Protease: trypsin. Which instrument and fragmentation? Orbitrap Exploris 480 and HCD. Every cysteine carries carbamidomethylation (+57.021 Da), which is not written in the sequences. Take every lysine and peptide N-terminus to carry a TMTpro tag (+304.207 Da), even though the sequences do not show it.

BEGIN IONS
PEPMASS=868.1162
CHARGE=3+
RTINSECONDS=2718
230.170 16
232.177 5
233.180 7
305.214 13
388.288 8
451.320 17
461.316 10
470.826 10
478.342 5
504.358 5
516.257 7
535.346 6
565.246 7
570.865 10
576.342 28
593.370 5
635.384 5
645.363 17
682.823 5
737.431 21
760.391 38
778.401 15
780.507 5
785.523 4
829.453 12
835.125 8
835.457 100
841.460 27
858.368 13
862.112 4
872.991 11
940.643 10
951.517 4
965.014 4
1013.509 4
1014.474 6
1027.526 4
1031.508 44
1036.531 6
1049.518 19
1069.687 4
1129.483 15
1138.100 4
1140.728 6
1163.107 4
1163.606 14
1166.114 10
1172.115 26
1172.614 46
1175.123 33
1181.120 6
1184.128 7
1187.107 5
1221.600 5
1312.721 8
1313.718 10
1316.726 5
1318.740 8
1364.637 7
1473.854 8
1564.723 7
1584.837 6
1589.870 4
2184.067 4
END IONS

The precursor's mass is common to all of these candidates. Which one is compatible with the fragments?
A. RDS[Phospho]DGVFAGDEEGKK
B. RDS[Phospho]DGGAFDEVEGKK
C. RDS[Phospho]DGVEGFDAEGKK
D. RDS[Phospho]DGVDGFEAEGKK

The answer is D. The counts of b and y ions that match are 10 for A, 9 for B, 12 for C and 16 for D.

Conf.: firm
Ion assignments: y1 +K at 451.320, y3 +GK at 940.643, y3^2 at 470.826, y4 +E at 1069.687, y4^2 at 535.346, y5 +A at 1140.728, y5^2 at 570.865, y6^2 +E at 635.384, y8 +GF at 1473.854, y8^2 at 737.431, y11^2 +GVD at 872.991, b1 +R at 461.316, b2 +D at 576.342, b4 +S[Phospho]D at 858.368, b7 +GVD at 1129.483, b7^2 at 565.246, y13-H3PO4^2 at 965.014, b3-H3PO4 at 645.363, b4-H3PO4 at 760.391, b7-H3PO4 at 1031.508, b7-H3PO4^2 at 516.257, b10-H3PO4 at 1364.637, b10-H3PO4^2 at 682.823, b12-H3PO4 at 1564.723, b14-H3PO4^2 at 1027.526, precursor-H3PO4^3 at 835.457, precursor-H2O^3 at 862.112, whole tag at 305.214